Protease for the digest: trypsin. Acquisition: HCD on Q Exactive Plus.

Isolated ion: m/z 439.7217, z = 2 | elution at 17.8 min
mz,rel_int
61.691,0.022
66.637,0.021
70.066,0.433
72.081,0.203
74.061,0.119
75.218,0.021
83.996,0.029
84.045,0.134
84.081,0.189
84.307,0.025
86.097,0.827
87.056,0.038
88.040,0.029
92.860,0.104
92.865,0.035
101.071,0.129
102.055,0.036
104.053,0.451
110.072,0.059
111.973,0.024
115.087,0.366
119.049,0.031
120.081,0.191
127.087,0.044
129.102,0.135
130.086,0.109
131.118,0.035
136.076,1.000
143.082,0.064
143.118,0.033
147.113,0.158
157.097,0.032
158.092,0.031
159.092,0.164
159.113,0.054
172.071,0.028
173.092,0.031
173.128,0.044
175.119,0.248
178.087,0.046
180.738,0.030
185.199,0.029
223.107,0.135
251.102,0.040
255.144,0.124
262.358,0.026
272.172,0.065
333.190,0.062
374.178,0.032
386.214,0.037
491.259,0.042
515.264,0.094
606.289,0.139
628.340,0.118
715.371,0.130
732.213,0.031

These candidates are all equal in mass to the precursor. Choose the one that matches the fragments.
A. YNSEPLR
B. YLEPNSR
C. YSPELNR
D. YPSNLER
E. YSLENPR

It's E: YSLENPR.

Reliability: 98%
Peak labels: 70.066 [imm(P)] | 84.045 [imm(E-H2O)] | 86.097 [imm(L/I)] | 87.056 [imm(N)] | 102.055 [imm(E)] | 136.076 [imm(Y)] | 158.092 [y1-NH3] | 175.119 [y1] | 223.107 [a2] | 251.102 [b2] | 255.144 [y2-NH3] | 272.172 [y2] | 386.214 [y3] | 628.340 [y5] | 715.371 [y6]